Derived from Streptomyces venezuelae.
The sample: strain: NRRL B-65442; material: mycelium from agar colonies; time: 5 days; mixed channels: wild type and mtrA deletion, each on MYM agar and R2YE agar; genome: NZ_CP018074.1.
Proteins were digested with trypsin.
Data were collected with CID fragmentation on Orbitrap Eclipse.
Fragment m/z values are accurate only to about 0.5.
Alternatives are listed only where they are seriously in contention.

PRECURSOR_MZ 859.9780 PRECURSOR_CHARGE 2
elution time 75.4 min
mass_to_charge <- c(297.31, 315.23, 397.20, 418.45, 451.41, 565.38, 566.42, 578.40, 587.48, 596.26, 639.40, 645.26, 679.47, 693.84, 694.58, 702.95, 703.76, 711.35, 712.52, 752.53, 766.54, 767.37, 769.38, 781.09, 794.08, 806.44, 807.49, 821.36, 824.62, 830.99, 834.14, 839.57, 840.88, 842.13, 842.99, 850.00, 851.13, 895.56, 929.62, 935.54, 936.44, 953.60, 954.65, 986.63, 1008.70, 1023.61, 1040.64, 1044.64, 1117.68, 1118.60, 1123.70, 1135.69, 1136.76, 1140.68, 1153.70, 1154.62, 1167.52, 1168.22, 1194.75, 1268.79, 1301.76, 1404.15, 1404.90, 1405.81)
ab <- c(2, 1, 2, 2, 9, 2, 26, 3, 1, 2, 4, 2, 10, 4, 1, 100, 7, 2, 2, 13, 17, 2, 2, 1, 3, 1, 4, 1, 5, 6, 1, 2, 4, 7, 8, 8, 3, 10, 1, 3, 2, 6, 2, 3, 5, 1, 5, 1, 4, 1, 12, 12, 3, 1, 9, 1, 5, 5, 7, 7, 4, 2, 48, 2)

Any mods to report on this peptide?
Yes. Reportable: a TMTpro tag on K13.

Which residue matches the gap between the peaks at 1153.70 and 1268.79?
The separation is 115.09, consistent with aspartate (D) at residue mass 115.03.

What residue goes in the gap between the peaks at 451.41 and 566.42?
The interval measures 115.01 and matches aspartate (D), residue mass 115.03.

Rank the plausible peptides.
{"NTVPLADLESIDK[TMTpro]": 0.99}

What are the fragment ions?
451.41 [y1] | 566.42 [y2] | 679.47 [y3] | 766.54 [y4] | 895.56 [y5] | 1008.70 [y6] | 1123.70 [y7] | 1194.75 [y8] | 1404.90 [y10] | 702.95 [y10^2] | 752.53 [y11^2] | 315.23 [b3] | 711.35 [b7] | 824.62 [b8] | 953.60 [b9] | 1040.64 [b10] | 1153.70 [b11] | 1268.79 [b12] | 794.08 [y12-18^2] | 578.40 [b6-18] | 807.49 [b8-17] | 935.54 [b9-18] | 1135.69 [b11-18] | 767.37 [y4 13C] | 936.44 [b9-18 13C] | 954.65 [b9 13C] | 1154.62 [b11 13C] | 1405.81 [y10 13C]

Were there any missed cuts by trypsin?
Zero.

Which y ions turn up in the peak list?
y1, y2, y3, y4, y5, y6, y7, y8, y10 and y11.